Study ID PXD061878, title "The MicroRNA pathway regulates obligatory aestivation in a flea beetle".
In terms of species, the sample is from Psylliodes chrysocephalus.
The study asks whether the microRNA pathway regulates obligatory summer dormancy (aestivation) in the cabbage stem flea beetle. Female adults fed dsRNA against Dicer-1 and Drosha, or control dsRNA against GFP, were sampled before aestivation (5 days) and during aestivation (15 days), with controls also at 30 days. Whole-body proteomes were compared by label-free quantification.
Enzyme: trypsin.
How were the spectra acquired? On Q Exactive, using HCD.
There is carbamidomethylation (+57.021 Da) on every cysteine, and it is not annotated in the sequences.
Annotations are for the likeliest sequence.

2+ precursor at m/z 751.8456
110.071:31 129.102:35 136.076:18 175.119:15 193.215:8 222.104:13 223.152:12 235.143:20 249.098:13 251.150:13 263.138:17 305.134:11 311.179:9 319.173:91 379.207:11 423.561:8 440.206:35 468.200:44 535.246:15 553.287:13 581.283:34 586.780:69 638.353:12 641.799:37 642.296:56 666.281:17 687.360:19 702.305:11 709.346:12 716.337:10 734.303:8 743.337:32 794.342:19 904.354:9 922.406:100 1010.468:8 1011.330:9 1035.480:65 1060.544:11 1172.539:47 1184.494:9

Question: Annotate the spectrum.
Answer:
H immonium: 110.071
y1: 175.119
int(HL): 251.150
y3: 319.173
int(QHL): 379.207
a4: 440.206
b4: 468.200
y5: 535.246
a5: 553.287
b5: 581.283
y10++: 586.780
y11-H2O++: 641.799
y11-NH3++: 642.296
y6: 666.281
b6: 709.346
y12++: 716.337
precursor-NH3++: 743.337
y7: 794.342
y8: 922.406
y9: 1035.480
y10: 1172.539

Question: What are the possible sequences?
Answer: AMQHLQQMTDSGR
Chance of being right: 99%

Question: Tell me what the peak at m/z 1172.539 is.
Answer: The identity of the m/z 1172.539 peak is y10: the last 10 residues (HLQQMTDSGR), charge 1+.